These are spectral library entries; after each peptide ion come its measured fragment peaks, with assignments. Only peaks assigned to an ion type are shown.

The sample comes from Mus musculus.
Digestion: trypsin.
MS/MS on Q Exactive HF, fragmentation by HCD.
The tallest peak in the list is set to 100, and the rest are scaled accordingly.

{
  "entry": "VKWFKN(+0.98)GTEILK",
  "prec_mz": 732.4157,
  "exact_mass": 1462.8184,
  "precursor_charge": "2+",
  "peaks": [[102.055, 17.97, "imm E"], [129.102, 100.00, "y1-H2O"], [130.086, 14.75, "y1-NH3"], [147.113, 29.44, "y1"], [159.092, 6.10, "imm W"], [215.139, 30.96, "int. EI-CO"], [225.124, 6.63, "int. EI-H2O"], [228.170, 21.41, "b2"], [243.132, 9.10, "int. EI"], [260.197, 17.47, "y2"], [373.282, 6.51, "y3"], [414.251, 15.05, "b3"], [462.249, 5.91, "int. KWF"], [561.325, 11.27, "b4"], [618.835, 27.12, "y10^2"], [660.399, 16.60, "y6"], [682.885, 11.71, "y11^2"], [757.403, 6.16, "y7-H2O"], [775.420, 40.43, "y7"], [903.517, 21.90, "y8"], [1050.585, 27.42, "y9"], [1091.565, 7.37, "b9"], [1204.622, 8.34, "b10"], [1236.664, 22.80, "y10"], [1317.714, 5.88, "b11"]]
}
Estimated confidence: near certain

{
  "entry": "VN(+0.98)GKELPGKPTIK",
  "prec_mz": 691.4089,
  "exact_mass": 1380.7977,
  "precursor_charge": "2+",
  "peaks": [[129.103, 42.47, "y1-H2O"], [130.086, 7.44, "y1-NH3"], [147.113, 14.41, "y1"], [186.124, 8.02, "int. GK"], [260.196, 7.09, "y2"], [283.178, 12.85, "int. PGK"], [301.152, 9.17, "int. N(+0.98)GK"], [382.209, 7.16, "b4-H2O"], [400.218, 9.06, "b4"], [428.252, 8.74, "int. GKEL"], [430.196, 4.46, "int. N(+0.98)GKE"], [440.286, 7.82, "y4-H2O"], [458.298, 36.33, "y4"], [511.251, 15.67, "b5-H2O"], [529.263, 14.05, "b5"], [555.854, 4.74, "y10^2"], [584.359, 24.58, "y11^2"], [594.361, 18.63, "int. PGKPTI"], [624.337, 8.38, "b6-H2O"], [632.871, 4.79, "y12-H2O^2"], [641.874, 32.72, "y12^2"], [642.354, 50.80, "b6"], [682.404, 17.04, "precursor-H2O^2"], [722.463, 7.66, "y7-H2O"], [740.468, 100.00, "y7"], [853.550, 24.48, "y8"], [924.505, 6.65, "b9"], [964.585, 4.63, "y9-H2O"], [982.597, 22.48, "y9"]]
}
Estimated confidence: near certain